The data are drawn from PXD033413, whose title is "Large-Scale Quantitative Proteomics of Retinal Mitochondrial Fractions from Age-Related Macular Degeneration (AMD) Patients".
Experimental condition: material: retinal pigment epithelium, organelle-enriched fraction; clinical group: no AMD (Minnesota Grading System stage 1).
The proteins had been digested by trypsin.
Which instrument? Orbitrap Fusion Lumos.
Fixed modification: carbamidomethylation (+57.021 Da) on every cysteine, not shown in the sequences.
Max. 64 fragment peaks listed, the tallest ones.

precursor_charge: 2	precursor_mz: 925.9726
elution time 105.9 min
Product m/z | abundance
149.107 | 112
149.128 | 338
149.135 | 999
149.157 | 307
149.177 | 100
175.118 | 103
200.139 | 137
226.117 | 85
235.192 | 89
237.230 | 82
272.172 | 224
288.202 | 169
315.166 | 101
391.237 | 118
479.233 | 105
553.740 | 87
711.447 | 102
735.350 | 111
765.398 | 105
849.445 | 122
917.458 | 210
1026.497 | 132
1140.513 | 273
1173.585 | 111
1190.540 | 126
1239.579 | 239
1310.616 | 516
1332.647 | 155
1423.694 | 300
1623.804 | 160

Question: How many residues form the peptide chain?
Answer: It has 16 residues.

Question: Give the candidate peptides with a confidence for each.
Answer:
  QVSLLAVDEMHQDLPR: near certain, 99%

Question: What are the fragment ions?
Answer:
- y1, 175.118
- y2, 272.172
- y6, 765.398
- y9, 1140.513
- y10, 1239.579
- y11, 1310.616
- y12, 1423.694
- y14, 1623.804
- b3, 315.166
- b7, 711.447
- a2, 200.139
- precursor-17^2, 917.458

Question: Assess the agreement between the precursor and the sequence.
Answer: m/z (calc) = 925.9751; error = -2.7 ppm.